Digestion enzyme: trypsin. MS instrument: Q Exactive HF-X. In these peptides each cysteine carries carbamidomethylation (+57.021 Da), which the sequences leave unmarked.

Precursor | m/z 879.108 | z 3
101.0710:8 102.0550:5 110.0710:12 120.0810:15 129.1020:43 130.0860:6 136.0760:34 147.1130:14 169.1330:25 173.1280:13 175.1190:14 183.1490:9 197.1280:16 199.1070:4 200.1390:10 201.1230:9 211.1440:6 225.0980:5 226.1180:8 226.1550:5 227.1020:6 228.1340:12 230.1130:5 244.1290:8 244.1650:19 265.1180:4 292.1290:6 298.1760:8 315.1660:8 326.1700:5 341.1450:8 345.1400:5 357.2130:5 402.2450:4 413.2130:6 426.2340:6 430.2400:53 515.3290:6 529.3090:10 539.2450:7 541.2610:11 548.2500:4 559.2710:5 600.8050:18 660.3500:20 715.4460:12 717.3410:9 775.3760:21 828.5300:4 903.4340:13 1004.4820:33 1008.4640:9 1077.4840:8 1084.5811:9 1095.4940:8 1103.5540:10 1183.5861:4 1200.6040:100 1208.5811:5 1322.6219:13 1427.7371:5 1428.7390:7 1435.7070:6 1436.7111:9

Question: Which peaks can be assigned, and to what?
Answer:
m/z 101.07: Imm-Q
m/z 136.08: Imm-Y
m/z 169.13: internal PV-CO
m/z 173.13: internal LS-CO
m/z 175.12: y(1)
m/z 183.15: internal IP-CO
m/z 197.13: internal PV
m/z 200.14: internal IN-CO
m/z 201.12: internal LS
m/z 211.14: internal IP
m/z 226.12: b(2)-H2O
m/z 227.10: b(2)-NH3
m/z 228.13: internal IN
m/z 230.11: internal TQ
m/z 244.13: b(2)
m/z 292.13: internal YQ
m/z 298.18: internal PVT
m/z 315.17: internal SIN
m/z 345.14: internal TQD
m/z 357.21: b(3)
m/z 413.21: y(4)-NH3
m/z 426.23: b(4)-H2O
m/z 430.24: y(4)
m/z 529.31: y(5)
m/z 539.25: b(10)-H2O(2+)
m/z 541.26: b(5)-H2O
m/z 548.25: b(10)(2+)
m/z 559.27: b(5)
m/z 600.81: y(11)(2+)
m/z 660.35: y(6)
m/z 717.34: b(7)
m/z 775.38: y(7)
m/z 903.43: y(8)
m/z 1004.48: y(9)
m/z 1008.46: b(9)
m/z 1077.48: b(10)-H2O
m/z 1095.49: b(10)
m/z 1103.55: y(10)
m/z 1183.59: y(11)-NH3
m/z 1200.60: y(11)
m/z 1208.58: b(11)
m/z 1322.62: b(12)
m/z 1427.74: y(13)
m/z 1428.74: y(13) M+1
m/z 1435.71: b(13)
m/z 1436.71: b(13) M+1

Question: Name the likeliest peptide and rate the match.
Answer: DKLSDSAYQSINIPVTQDMVPSAR (almost certain, 99%)

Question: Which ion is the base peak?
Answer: Ion: y(11). m/z: 1200.6040. Corresponds to the last 11 residues (PVTQDMVPSAR), charge 1+.